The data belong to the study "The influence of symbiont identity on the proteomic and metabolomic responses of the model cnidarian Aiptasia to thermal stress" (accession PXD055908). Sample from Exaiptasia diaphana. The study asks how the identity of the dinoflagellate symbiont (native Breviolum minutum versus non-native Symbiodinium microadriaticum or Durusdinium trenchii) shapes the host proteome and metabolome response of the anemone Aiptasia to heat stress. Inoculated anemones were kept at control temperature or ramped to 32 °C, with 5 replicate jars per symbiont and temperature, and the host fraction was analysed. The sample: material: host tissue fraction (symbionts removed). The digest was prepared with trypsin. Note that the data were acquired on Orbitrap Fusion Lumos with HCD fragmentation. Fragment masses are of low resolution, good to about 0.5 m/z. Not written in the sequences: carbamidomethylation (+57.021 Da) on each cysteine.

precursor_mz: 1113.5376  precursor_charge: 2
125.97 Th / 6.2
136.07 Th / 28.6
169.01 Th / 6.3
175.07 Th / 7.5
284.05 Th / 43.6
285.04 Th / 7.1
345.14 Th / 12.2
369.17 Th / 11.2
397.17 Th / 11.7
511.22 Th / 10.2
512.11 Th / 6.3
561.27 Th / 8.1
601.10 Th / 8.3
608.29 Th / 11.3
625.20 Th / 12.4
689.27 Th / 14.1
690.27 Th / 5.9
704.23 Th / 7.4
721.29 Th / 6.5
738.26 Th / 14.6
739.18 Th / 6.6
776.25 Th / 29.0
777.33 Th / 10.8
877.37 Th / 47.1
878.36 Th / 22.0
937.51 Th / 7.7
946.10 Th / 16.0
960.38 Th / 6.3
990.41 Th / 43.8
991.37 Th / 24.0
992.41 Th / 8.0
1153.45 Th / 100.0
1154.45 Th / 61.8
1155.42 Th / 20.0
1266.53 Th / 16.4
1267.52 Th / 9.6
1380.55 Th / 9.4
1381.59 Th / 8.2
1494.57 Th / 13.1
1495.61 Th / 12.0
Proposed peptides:
1. DGYPADINNIYLTSGASEGIR	secure, 99%
Elemental formula: C96H148N26O35 | Error: +0.3 ppm | Intensity explained: 73% | Backbone bonds with an ion: 12 of 20 | Neutral mass: 2225.061 Da
Peak identities: {"136.07": "Imm-Y", "175.07": "y1", "345.14": "y3", "561.27": "y5", "601.10": "b6-H2O", "689.27": "y7", "690.27": "y7 iso1", "704.23": "a7", "776.25": "y8", "777.33": "y8 iso1", "877.37": "y9", "878.36": "y9 iso1", "946.10": "y18++", "960.38": "b9", "990.41": "y10", "991.37": "y10 iso1", "1153.45": "y11", "1154.45": "y11 iso1", "1266.53": "y12", "1267.52": "y12 iso1", "1380.55": "y13", "1381.59": "y13 iso1", "1494.57": "y14", "1495.61": "y14 iso1"}